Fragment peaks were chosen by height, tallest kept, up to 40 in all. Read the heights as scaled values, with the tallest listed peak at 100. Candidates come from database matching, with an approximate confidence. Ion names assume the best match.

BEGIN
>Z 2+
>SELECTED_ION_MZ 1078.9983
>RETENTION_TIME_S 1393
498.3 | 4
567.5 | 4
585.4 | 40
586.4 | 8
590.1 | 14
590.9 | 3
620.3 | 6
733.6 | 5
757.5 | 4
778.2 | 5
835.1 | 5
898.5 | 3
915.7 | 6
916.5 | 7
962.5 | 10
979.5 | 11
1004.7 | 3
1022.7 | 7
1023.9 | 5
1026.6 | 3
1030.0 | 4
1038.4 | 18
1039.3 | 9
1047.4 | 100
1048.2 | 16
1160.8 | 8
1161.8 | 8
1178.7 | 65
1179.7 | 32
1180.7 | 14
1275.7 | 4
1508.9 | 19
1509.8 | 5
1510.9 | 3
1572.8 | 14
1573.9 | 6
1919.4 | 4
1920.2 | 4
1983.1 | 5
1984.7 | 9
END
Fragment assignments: {"y_4": 498.3, "y_5": 585.4, "y_7": 757.5, "y_11": 1178.7, "y_11++": 590.1, "y_16++": 835.1, "b_9": 979.5, "b_15": 1572.8, "b_19": 1983.1, "y_5-H2O": 567.5, "y_11-H2O": 1160.8, "y_12-H2O": 1275.7, "b_6-NH3": 733.6, "b_9-NH3": 962.5, "y_11 isotope": 1179.7, "b_15 isotope": 1573.9}
Candidate peptides:
1) M[+15.9949]VLENFGGDGHARGDSVSHR 90%
Modifications: oxidation on M1

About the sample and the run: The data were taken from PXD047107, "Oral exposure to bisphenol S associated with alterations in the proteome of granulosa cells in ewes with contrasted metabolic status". The biological source of the sample is Ovis aries. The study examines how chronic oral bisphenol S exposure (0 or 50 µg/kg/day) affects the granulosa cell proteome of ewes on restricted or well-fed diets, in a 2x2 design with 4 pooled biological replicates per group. Recorded for this sample: strain: Ile-de-France; material: granulosa cells from preovulatory follicles; fraction: gel band 2. Proteolytic enzyme: trypsin. Instrument: LTQ Orbitrap Velos. Low-resolution MS/MS; allow 0.5 m/z on fragment masses.